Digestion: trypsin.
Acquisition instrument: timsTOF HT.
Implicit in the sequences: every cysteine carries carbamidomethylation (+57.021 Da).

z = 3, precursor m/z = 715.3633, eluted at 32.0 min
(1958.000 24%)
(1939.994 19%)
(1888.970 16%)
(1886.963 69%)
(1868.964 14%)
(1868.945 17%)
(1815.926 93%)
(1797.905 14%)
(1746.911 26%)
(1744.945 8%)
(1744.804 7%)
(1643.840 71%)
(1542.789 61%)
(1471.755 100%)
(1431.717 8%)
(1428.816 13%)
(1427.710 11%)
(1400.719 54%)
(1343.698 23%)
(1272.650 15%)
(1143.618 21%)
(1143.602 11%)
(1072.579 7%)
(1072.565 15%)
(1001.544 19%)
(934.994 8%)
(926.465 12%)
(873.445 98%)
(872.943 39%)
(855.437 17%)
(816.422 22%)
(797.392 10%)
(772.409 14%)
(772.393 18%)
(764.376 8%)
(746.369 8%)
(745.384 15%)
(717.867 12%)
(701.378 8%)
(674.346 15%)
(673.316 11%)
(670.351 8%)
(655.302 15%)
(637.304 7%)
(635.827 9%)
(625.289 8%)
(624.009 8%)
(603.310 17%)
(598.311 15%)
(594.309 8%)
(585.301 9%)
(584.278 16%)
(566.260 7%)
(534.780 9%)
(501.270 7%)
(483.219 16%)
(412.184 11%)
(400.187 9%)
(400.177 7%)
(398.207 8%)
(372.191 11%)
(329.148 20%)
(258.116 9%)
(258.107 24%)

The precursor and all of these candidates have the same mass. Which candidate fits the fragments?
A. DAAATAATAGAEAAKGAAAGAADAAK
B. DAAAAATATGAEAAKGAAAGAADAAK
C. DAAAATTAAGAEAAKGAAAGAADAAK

The answer is DAAAATTAAGAEAAKGAAAGAADAAK, option C.

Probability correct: 0.99
Fragment assignments:
  258.107 b3
  329.148 b4
  372.191 a5
  400.187 b5
  483.219 b6-H2O
  501.270 y12^2+
  584.278 b7-H2O
  585.301 y7-H2O
  603.310 y7
  655.302 b8-H2O
  673.316 b8
  674.346 y8
  745.384 y9
  816.422 y10
  855.437 y11-H2O
  872.943 y21^2+
  873.445 y11
  1001.544 y12
  1072.579 y13
  1143.618 y14
  1272.650 y15
  1343.698 y16
  1400.719 y17
  1471.755 y18
  1542.789 y19
  1643.840 y20
  1797.905 y22-H2O
  1815.926 y22
  1868.945 y23-H2O
  1886.963 y23
  1939.994 y24-H2O
  1958.000 y24